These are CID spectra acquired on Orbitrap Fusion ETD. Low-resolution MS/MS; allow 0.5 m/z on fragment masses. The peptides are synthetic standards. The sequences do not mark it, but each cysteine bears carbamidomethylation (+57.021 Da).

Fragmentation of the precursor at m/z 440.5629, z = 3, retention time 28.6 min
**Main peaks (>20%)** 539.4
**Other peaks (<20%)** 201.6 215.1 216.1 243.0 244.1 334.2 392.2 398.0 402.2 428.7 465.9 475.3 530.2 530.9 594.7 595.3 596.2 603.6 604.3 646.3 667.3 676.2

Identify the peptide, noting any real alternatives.
LEFFHEDVRK
Confidence: confident

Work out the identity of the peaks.
ion	m/z
a(2)+	215.1
b(2)+	243.0
y(6)++	392.2
y(7)++	465.9
y(8)++	539.4
y(9)-H2O++	594.7
y(9)++	603.6

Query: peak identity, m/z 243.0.
It is b(2)+ at m/z 243.0: the first 2 residues (LE), charge 1+.